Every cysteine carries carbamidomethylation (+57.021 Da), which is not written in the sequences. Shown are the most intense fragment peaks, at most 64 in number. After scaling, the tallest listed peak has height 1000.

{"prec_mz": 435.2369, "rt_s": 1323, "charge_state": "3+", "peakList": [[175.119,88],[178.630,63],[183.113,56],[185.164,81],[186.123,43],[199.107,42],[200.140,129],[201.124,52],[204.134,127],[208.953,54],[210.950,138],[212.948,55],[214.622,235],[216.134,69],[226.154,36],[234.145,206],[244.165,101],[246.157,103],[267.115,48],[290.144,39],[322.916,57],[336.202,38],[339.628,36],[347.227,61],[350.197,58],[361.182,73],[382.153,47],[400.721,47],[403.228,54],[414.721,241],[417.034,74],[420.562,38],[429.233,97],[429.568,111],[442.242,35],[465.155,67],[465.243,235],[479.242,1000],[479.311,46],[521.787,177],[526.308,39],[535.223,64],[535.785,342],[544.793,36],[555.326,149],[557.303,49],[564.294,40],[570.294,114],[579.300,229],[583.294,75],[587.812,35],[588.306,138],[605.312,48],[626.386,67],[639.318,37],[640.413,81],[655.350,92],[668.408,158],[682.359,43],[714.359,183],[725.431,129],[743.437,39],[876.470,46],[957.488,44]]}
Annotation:
m/z 183.11: int LS-18
m/z 201.12: int LS
m/z 214.62: b3^2
m/z 216.13: y2-18
m/z 234.15: y2
m/z 347.23: y3
m/z 350.20: b6^2
m/z 414.72: b7^2
m/z 429.23: precursor-18^3
m/z 429.57: precursor-18^3 isotope
m/z 479.24: b8^2
m/z 535.79: b9^2
m/z 570.29: b10-18^2
m/z 579.30: b10^2
m/z 583.29: b5-17
m/z 605.31: y5
m/z 682.36: b6-17
m/z 876.47: y8
Peptide: RRDTAVEELSK [high, 99%]
Matched intensity: 46%
From protein: Probable aspartate/prephenate aminotransferase (aspC, O67781)
Measured neutral mass: 1302.689 Da

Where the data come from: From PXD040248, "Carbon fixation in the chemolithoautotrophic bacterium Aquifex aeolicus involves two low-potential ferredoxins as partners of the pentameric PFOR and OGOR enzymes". Species sampled: Aquifex aeolicus. Experimental condition: strain: VF5; material: cells; medium: SME mineral medium with H2/CO2 and thiosulfate; time: late exponential phase; extract: soluble fraction. The proteins underwent trypsin digestion. Spectra from Q Exactive, fragmentation method HCD.